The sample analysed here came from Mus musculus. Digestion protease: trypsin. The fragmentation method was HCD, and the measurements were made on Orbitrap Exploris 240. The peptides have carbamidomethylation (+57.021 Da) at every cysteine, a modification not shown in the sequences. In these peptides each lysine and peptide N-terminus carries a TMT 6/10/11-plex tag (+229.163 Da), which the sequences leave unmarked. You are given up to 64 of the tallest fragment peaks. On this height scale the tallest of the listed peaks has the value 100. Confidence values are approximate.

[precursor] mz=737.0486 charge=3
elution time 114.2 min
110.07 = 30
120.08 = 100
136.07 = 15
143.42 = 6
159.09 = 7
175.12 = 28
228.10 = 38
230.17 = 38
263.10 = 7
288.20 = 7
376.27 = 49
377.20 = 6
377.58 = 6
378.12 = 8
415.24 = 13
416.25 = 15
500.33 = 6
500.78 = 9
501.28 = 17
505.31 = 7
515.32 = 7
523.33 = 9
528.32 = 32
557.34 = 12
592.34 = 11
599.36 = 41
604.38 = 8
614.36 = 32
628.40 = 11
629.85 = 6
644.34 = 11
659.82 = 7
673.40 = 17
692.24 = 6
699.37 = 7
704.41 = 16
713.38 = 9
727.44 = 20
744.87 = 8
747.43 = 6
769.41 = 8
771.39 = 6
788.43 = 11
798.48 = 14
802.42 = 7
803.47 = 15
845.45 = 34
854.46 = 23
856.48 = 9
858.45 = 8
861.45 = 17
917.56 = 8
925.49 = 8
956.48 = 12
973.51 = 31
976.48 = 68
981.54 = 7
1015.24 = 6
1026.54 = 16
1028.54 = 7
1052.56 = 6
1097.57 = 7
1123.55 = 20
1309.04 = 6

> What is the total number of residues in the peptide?
It contains 17 residues.

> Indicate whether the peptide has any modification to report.
Modifications to report: none.

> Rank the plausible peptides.
GQIAFDDFIQGCIVLQR
Assignment confidence: 99%

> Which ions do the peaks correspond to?
175.12 (y1); 416.25 (y3); 515.32 (y4); 628.40 (y5); 788.43 (y6); 845.45 (y7); 973.51 (y8); 415.24 (b2); 528.32 (b3); 599.36 (b4); 861.45 (b6); 976.48 (b7); 1123.55 (b8); 956.48 (y8-NH3); 500.33 (a3); 263.10 (FD internal); 378.12 (FDD internal); 120.08 (immonium F); 230.17 (tag ion)
Likely co-fragmented peptide: LVDFVIHFM(ox)EEIDK [z=3] - 376.27 (y1); 557.34 (b3); 604.38 (y3); 704.41 (b4); 803.47 (b5)